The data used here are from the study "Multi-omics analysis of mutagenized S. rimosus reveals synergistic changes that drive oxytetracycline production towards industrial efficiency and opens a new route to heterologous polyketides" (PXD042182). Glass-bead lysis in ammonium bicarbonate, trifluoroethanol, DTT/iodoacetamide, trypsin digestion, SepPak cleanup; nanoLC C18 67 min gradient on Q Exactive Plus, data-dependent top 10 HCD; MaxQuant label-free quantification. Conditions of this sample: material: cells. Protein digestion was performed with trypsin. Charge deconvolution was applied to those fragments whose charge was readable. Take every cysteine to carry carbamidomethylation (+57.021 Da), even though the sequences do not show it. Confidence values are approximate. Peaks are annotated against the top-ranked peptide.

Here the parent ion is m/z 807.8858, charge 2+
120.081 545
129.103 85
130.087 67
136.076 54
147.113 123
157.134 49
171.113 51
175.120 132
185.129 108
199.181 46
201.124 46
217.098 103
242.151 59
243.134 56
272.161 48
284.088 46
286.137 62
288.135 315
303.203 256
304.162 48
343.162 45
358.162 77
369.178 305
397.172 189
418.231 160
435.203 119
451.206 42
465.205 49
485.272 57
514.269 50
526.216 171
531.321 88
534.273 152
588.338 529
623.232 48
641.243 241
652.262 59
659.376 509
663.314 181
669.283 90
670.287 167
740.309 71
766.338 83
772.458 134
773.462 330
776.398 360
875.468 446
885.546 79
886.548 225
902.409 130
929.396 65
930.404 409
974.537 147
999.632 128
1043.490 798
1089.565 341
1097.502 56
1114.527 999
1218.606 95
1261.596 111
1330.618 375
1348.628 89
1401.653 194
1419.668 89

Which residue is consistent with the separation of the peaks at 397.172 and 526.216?
A residue mass of 129.043, that of glutamate (E), matches the observed gap of 129.044.

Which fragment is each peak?
y1 175.12 | y2 304.16 | y3 435.20 | y4 534.27 | y5 663.31 | y6 776.40 | y7 875.47 | y8 974.54 | y9 1089.57 | y10 1218.61 | b3 284.09 | b4 397.17 | b5 526.22 | b6 641.24 | b7 740.31 | b6-H2O 623.23 | a4 369.18 | internal DLE 358.16

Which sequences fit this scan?
[Gln->pyro-Glu]-QGDLEDVVLEVMER
Probability correct: 99%
Competing matches: n/a

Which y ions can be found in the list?
y1, y2, y3, y4, y5, y6, y7, y8, y9 and y10.

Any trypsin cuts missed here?
No missed sites.